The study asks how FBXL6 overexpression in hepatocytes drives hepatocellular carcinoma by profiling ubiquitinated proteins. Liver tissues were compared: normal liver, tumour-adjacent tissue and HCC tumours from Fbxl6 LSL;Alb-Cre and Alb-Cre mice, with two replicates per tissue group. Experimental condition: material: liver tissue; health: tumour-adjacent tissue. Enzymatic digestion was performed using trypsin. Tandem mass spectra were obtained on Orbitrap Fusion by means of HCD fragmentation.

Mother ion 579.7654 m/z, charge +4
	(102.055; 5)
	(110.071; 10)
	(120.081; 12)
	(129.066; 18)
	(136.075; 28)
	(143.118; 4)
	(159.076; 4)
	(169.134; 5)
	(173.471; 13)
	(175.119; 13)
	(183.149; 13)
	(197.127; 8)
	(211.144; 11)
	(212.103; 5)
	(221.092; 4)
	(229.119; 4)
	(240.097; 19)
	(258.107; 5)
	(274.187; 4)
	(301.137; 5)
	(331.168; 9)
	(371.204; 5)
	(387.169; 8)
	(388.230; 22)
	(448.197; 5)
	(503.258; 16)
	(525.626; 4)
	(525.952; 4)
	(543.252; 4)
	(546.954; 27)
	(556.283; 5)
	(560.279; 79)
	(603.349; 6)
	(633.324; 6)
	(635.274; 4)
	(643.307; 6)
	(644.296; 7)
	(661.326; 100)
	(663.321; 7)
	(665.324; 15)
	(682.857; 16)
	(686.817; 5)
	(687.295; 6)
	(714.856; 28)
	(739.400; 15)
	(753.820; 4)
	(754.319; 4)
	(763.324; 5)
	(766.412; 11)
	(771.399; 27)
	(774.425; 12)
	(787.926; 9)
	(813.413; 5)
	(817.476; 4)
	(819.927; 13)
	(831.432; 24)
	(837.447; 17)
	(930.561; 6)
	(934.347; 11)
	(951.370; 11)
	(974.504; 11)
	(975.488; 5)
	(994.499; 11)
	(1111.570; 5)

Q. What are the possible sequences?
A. EQFYHSC(cam)K(gg)QYGITGDNVR, 99%

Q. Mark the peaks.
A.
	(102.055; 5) a1
	(110.071; 10) H immonium
	(120.081; 12) F immonium
	(129.066; 18) unassigned
	(136.075; 28) Y immonium
	(143.118; 4) unassigned
	(159.076; 4) internal TG
	(169.134; 5) unassigned
	(173.471; 13) unassigned
	(175.119; 13) y1
	(183.149; 13) unassigned
	(197.127; 8) unassigned
	(211.144; 11) unassigned
	(212.103; 5) unassigned
	(221.092; 4) internal YG
	(229.119; 4) unassigned
	(240.097; 19) b2-H2O
	(258.107; 5) b2
	(274.187; 4) y2
	(301.137; 5) unassigned
	(331.168; 9) y6^2
	(371.204; 5) y3-NH3
	(387.169; 8) b3-H2O
	(388.230; 22) y3
	(448.197; 5) internal FYH
	(503.258; 16) y4
	(525.626; 4) unassigned
	(525.952; 4) unassigned
	(543.252; 4) y5-NH3
	(546.954; 27) unassigned
	(556.283; 5) unassigned
	(560.279; 79) y5
	(603.349; 6) unassigned
	(633.324; 6) unassigned
	(635.274; 4) unassigned
	(643.307; 6) unassigned
	(644.296; 7) y6-NH3
	(661.326; 100) y6
	(663.321; 7) unassigned
	(665.324; 15) unassigned
	(682.857; 16) y11^2
	(686.817; 5) unassigned
	(687.295; 6) b5-H2O
	(714.856; 28) unassigned
	(739.400; 15) unassigned
	(753.820; 4) unassigned
	(754.319; 4) unassigned
	(763.324; 5) unassigned
	(766.412; 11) unassigned
	(771.399; 27) unassigned
	(774.425; 12) unassigned
	(787.926; 9) unassigned
	(813.413; 5) y8-H2O
	(817.476; 4) unassigned
	(819.927; 13) unassigned
	(831.432; 24) y8
	(837.447; 17) unassigned
	(930.561; 6) unassigned
	(934.347; 11) b7-H2O
	(951.370; 11) unassigned
	(974.504; 11) unassigned
	(975.488; 5) unassigned
	(994.499; 11) y9
	(1111.570; 5) unassigned
Probably mixed in: VPLVAM(ox)HHAYVVTER, 3+, precursor 579.98. Ions: b2 (197.13) | y5 (603.35) | y6 (766.41) | y7 (837.45) | y8 (974.50) | y9 (1111.57)